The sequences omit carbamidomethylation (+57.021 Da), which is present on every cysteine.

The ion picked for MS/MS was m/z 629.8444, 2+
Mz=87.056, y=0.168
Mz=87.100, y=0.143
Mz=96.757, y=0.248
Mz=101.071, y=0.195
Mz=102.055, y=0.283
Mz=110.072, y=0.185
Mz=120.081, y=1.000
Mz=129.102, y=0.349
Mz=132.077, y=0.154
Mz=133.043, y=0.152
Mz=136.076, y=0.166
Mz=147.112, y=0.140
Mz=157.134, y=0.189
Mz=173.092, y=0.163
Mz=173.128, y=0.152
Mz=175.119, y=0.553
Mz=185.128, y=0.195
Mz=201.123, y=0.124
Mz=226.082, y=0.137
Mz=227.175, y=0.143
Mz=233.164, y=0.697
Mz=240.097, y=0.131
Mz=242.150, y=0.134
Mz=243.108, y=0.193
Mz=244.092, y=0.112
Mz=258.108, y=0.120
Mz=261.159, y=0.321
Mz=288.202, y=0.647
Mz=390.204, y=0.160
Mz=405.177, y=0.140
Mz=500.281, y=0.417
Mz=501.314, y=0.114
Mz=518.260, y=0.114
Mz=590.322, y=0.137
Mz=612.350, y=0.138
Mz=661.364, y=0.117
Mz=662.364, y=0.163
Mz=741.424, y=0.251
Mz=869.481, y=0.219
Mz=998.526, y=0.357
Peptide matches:
* IFEQIQPDLR (secure, 99%)
Formula: C57H91N15O17 | Cleavages seen: 6 of 9 | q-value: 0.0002 | Protein: tRNA-binding domain-containing protein (TRIADDRAFT_20863, B3RNJ1) | Location: 264-273 | Stretches of unproven order: I1-F2, I5-Q6, P7-D8
Assignments:
- 175.119: y1+
- 288.202: y2+
- 500.281: y4+
- 741.424: y6+
- 869.481: y7+
- 998.526: y8+
- 261.159: b2+
- 390.204: b3+
- 518.260: b4+
- 233.164: a2+
- 240.097: internal EQ-H2O
- 242.150: internal QI
- 258.108: internal EQ
- 405.177: internal FEQ
- 101.071: Q immonium
- 102.055: E immonium
- 120.081: F immonium

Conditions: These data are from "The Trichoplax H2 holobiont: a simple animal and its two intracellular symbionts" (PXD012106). The specimen is from Trichoplax sp. H2. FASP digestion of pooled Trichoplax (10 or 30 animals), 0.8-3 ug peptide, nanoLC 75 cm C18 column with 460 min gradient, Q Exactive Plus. Sample details: material: whole animals. Digestion protease: trypsin. Fragmentation = HCD.